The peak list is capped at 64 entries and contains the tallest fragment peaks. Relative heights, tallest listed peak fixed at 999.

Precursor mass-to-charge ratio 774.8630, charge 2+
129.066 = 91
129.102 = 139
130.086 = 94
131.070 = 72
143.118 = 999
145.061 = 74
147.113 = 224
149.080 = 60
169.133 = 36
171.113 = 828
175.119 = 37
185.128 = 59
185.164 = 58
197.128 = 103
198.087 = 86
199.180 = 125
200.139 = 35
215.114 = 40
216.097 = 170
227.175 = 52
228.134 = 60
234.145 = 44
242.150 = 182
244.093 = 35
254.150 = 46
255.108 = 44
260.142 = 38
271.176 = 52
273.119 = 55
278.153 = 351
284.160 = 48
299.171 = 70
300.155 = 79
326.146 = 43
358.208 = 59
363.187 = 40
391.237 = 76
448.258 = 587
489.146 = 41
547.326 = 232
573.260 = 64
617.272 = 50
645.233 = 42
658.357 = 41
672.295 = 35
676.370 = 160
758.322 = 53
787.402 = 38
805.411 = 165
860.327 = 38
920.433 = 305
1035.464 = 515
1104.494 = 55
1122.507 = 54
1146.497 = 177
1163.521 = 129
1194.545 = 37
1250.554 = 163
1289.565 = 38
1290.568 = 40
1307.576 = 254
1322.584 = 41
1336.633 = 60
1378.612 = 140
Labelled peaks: y1 at 147.113; y2 at 278.153; y3 at 391.237; y4 at 448.258; y5 at 547.326; y6 at 676.370; y7 at 805.411; y8 at 920.433; y9 at 1035.464; y10 at 1163.521; y11 at 1250.554; y12 at 1307.576; y13 at 1378.612; b2 at 171.113; b3 at 242.150; b4 at 299.171; y1-H2O at 129.102; y1-NH3 at 130.086; y2-H2O at 260.142; y6-H2O at 658.357; y7-H2O at 787.402; y10-NH3 at 1146.497; y10-H2O^2 at 573.260; y11-NH3^2 at 617.272; y12-H2O at 1289.565; a2 at 143.118; a4 at 271.176; internal-AG at 129.066; internal-GS at 145.061; internal-LA at 185.128; internal-SQ-H2O at 198.087; internal-SQ at 216.097; internal-QD at 244.093; internal-GSQ-H2O at 255.108; internal-GSQ at 273.119; internal-DDEE at 489.146; y12-H2O 13C at 1290.568
Proposed peptides:
* GLAGSQDDEEVGLMK, 99%
Modified residues: none | Formula: C63H105N17O26S | Theoretical neutral mass: 1547.7137 Da | Precursor mass error: -1.5 ppm | Backbone bonds with an ion: 13 of 14 | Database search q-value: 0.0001 | Order taken from the database: G1-L2

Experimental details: The material is from Marchantia polymorpha. Digestion: trypsin. How were the spectra acquired? On Orbitrap Exploris 480, using HCD.